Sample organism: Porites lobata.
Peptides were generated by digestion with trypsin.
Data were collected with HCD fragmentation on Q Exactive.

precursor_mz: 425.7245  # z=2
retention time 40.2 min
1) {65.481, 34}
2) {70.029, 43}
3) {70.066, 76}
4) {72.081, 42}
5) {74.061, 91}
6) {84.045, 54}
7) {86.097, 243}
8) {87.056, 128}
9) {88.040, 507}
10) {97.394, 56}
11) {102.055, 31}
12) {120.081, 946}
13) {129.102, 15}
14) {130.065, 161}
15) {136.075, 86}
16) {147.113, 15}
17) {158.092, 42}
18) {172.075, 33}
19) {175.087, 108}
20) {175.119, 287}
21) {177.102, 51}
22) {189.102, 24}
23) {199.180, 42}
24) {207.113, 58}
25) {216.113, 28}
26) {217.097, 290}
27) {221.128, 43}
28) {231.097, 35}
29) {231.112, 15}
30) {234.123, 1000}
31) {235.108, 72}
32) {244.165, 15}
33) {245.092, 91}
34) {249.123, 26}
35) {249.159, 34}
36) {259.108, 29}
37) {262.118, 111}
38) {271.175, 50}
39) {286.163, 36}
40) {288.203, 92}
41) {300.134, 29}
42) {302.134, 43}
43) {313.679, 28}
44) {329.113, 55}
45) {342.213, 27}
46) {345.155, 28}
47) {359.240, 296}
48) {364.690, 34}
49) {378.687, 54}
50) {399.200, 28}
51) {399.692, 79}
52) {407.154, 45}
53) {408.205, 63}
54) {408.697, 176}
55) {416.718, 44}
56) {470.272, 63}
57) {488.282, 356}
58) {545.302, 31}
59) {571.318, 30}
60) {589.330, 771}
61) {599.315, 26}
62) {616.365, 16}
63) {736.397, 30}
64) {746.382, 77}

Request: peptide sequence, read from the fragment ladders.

The uncharged mass of the precursor at m/z 425.7245 (2+) is 849.434 Da.

The y series is read from the C-terminus and starts from water plus a proton (19.018):
y1 175.119: +156.101 = R
y2 288.203: +113.084 = L/I
y3 359.240: +71.037 = A
y4 488.282: +129.042 = E
y5 589.330: +101.048 = T
y6 736.397: +147.067 = F
Last y ion to whole peptide (MH+): 114.04 = N

With a calculated mass of 849.434 Da, NFTEALR is the matched peptide. The mass differences alone cannot distinguish L from I.

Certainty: 99%
Peak annotations: a2 at 234.123 | imm F at 120.081 | y5 at 589.330 | y4 at 488.282 | y3 at 359.240 | y1 at 175.119 | imm L/I at 86.097 | a1 at 87.056 | b2 at 262.118 | y2 at 288.203 | b2-NH3 at 245.092 | imm T at 74.061 | y4-H2O at 470.272 | imm E-H2O at 84.045 | y2-NH3 at 271.175 | precursor-H2O++ at 416.718 | int. TEA at 302.134 | int. FT-CO at 221.128 | y1-NH3 at 158.092 | y5-H2O++ at 286.163 | int. TE at 231.097 | imm E at 102.055 | y6 at 736.397 | y5-H2O at 571.318 | b3-H2O at 345.155 | y3-NH3 at 342.213 | int. FT at 249.123 | int. FT-H2O at 231.112